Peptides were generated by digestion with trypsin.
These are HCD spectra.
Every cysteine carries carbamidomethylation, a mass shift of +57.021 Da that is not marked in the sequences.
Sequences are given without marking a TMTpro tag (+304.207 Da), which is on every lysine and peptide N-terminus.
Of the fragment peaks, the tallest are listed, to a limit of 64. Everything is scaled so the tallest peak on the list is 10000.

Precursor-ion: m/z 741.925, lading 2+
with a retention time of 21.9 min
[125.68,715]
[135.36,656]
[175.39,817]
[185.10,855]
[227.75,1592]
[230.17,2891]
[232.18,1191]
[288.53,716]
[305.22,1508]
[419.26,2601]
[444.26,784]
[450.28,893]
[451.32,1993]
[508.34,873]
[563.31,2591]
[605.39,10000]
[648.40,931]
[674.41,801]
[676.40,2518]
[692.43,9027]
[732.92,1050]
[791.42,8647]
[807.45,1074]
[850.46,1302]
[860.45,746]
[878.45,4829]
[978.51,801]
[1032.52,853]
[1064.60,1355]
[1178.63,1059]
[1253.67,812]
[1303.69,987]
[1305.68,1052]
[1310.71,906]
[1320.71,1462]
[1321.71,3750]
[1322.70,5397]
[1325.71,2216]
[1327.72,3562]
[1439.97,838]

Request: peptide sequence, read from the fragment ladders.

Precursor: m/z 741.925; charge: 2+; neutral mass: 1481.835 Da.

From the C-terminus, the y series, with water plus one proton (19.018) as its origin:
y1 451.32: +432.30 = K(+304.21)
y2 508.34: +57.02 = G
y3 605.39: +97.05 = P
y4 692.43: +87.04 = S
y5 807.45: +115.02 = D
y? 1064.60: +257.15 = a gap (could be R + T, in either order)
Subtract the last y ion from the whole peptide (MH+): 418.24 = N with the terminal +304.21

Series: b; read from: N-terminus; start: a proton (1.007):
b1 419.26: +418.25 = N with the terminal +304.21
b3 563.31: +144.05 = a gap (could be G + S, in either order)
b4 676.40: +113.09 = L/I
b5 791.42: +115.02 = D
b6 878.45: +87.03 = S
b8 1032.52: +154.07 = a gap (could be G + P, in either order)
The last b ion falls 432.31 short of MH+ minus water, which corresponds to K(+304.21)

Together the steps give N[144.05 Da]LDSPGK, with each open stretch written as its mass. Mass does not tell L from I, so L stands for either.

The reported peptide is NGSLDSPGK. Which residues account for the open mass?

144.05: GS, 144.053 by calculation
Total: 1481.834 Da calculated, 1481.835 Da from the precursor.

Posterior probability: 99%
Marked peaks:
tag ion: 305.22
b1: 419.26
y1: 451.32
y2: 508.34
b3: 563.31
y3: 605.39
a4: 648.40
y4-H2O: 674.41
b4: 676.40
y4: 692.43
prec-H2O++: 732.92
b5: 791.42
y5: 807.45
a6: 850.46
b6-H2O: 860.45
b6: 878.45
b8: 1032.52
y8: 1064.60